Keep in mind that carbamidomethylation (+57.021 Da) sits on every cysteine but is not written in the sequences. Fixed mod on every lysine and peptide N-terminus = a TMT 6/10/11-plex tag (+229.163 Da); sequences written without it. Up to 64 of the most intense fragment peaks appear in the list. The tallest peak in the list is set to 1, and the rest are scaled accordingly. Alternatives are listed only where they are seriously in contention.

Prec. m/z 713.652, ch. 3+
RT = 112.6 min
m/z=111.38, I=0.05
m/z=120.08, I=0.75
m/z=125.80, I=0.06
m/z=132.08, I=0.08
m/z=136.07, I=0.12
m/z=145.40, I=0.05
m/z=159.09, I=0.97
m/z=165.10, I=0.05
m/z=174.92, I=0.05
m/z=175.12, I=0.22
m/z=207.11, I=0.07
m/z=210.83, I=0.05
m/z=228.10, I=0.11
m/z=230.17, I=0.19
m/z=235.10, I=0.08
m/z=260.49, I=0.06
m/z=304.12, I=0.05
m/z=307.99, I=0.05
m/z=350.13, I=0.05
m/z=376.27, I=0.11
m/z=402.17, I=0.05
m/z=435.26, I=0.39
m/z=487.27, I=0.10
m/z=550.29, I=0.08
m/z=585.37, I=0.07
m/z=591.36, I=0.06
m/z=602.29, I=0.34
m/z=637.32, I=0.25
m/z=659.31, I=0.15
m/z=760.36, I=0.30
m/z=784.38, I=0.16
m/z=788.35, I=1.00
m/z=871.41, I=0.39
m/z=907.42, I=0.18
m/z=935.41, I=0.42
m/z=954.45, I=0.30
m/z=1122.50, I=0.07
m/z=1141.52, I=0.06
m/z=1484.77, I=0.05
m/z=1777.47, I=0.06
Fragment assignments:
y1 +R 175.12
y3 +FL 435.26
y4 +D 550.29
y5 +S 637.32
y6 +F 784.38
y7 +S 871.41
b2 +QE 487.27
b3 +D 602.29
b4 +G 659.31
b5 +E 788.35
b6 +F 935.41
y8-CH4SO 954.45
a5 760.36
a6 907.42
internal SF-CO 207.11
internal SF 235.10
internal FSD 350.13
immonium F 120.08
immonium W 159.09
intact tag 230.17
Leading candidate: QEDGEFWM(ox)SFSDFLR (0.99)
Molecular formula: C94[13C]4H136N21[15N]O30S
Bonds covered: 11 of 14
Neutral mass: 2137.934 Da
Order taken from the database: Q1-E2, W7-M8, F13-L14

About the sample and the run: Sample from Mus musculus. Sample details: run type: fraction series; material: striatum; mixed conditions: vehicle + L-dopa and sitagliptin + L-dopa; fraction: fraction 01. Digestion of the proteins employed trypsin. Setup: Orbitrap Exploris 240, HCD.